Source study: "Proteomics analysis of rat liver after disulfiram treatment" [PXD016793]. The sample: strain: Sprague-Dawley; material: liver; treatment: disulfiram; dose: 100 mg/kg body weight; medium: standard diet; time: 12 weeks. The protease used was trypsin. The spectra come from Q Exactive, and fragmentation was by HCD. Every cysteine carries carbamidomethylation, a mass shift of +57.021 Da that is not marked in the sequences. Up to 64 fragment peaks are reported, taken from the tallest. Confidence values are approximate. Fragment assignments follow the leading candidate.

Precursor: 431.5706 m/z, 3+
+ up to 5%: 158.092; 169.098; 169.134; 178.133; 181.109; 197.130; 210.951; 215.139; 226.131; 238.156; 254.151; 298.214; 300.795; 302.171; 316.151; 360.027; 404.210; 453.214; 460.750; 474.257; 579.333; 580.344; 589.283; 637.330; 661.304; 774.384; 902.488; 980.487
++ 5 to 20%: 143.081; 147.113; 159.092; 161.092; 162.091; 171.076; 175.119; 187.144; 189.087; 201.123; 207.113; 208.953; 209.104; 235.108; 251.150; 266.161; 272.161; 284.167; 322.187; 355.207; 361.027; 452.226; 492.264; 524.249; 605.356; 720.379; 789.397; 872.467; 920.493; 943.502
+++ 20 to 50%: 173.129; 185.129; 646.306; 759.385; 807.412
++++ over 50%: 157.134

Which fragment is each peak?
[(147.113, "y1 +K"), (284.167, "y2 +H"), (355.207, "y3 +A"), (492.264, "y4 +H"), (605.356, "y5 +L"), (720.379, "y6 +D"), (807.412, "y7 +S"), (404.210, "y7++"), (920.493, "y8 +L"), (460.750, "y8++"), (185.129, "b2 +AL"), (272.161, "b3 +S"), (266.161, "y2-H2O"), (474.257, "y4-H2O"), (789.397, "y7-H2O"), (902.488, "y8-H2O"), (254.151, "b3-H2O"), (157.134, "a2"), (161.092, "ST-CO internal"), (171.076, "ST-H2O internal"), (173.129, "LS-CO internal"), (181.109, "HA-CO internal"), (187.144, "TL-CO internal"), (189.087, "ST internal"), (197.130, "TL-H2O internal"), (201.123, "LS internal"), (209.104, "HA internal"), (215.139, "TL internal"), (251.150, "LH internal"), (302.171, "LST internal"), (316.151, "LSD internal"), (322.187, "LHA internal")]

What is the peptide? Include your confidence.
ALSTLSDLHAHK
Estimated probability: 99%

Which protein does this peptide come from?
Hemoglobin subunit alpha-1/2 (Hba1, P01946), residues 80 to 91; number of other genes with the same peptide: 4.